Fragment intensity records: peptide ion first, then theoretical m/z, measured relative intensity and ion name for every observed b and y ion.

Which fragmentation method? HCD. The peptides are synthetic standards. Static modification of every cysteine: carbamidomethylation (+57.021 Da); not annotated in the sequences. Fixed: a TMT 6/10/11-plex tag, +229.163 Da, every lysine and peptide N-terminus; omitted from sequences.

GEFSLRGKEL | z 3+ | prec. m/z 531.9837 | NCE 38
132.102 | 8 (y1); 287.192 | 10 (b1); 416.234 | 61 (b2); 460.264 | 38 (b6²⁺); 472.808 | 12 (y6²⁺); 488.774 | 6 (b7²⁺); 516.324 | 10 (y7²⁺); 563.303 | 58 (b3); 589.858 | 62 (y8²⁺); 618.402 | 15 (y3)
650.335 | 100 (b4); 654.380 | 23 (y9²⁺); 675.424 | 95 (y4); 763.419 | 19 (b5); 976.541 | 4 (b7)

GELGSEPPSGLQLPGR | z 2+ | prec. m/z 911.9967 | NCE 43
175.119 | 33 (y1); 232.140 | 3 (y2); 287.192 | 28 (b1); 329.193 | 58 (y3); 416.234 | 100 (b2); 442.277 | 18 (y4); 529.318 | 26 (b3); 570.336 | 8 (y5); 586.340 | 40 (b4); 673.372 | 46 (b5)
683.420 | 6 (y6); 740.441 | 9 (y7); 802.414 | 80 (b6); 827.473 | 6 (y8); 899.467 | 10 (b7); 924.526 | 13 (y9); 1021.579 | 87 (y10); 1140.573 | 9 (b10); 1150.621 | 5 (y11); 1294.675 | 10 (y13)
1407.759 | 5 (y14)

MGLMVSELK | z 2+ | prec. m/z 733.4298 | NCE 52
361.211 | 49 (b1); 376.276 | 28 (y1); 418.232 | 100 (b2); 489.360 | 14 (y2); 531.316 | 72 (b3); 618.402 | 2 (y3); 662.357 | 30 (b4); 705.434 | 5 (y4); 761.425 | 6 (b5); 804.503 | 2 (y5)
848.457 | 3 (b6)

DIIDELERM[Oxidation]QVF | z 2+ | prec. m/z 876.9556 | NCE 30
166.086 | 5 (y1); 265.155 | 5 (y2); 345.197 | 63 (b1); 458.281 | 41 (b2); 571.365 | 29 (b3); 607.335 | 30 (b8²⁺); 680.853 | 6 (b9²⁺); 686.392 | 100 (b4); 696.350 | 13 (y5); 744.882 | 29 (b10²⁺)
794.416 | 51 (b11²⁺); 815.435 | 33 (b5); 825.392 | 4 (y6); 928.519 | 22 (b6); 938.476 | 7 (y7); 1057.562 | 22 (b7); 1067.519 | 21 (y8); 1182.546 | 6 (y9); 1213.663 | 2 (b8); 1295.630 | 7 (y10)
1408.714 | 4 (y11)

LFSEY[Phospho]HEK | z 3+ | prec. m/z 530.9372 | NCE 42
321.692 | 34 (y3²⁺); 376.276 | 92 (y1); 443.207 | 18 (y4²⁺); 505.318 | 100 (y2); 507.728 | 2 (y5²⁺); 543.747 | 8 (b6²⁺); 551.244 | 2 (y6²⁺); 577.355 | 8 (b3); 608.268 | 4 (b7²⁺); 642.377 | 25 (y3)
706.397 | 22 (b4); 885.407 | 4 (y4); 949.427 | 8 (b5)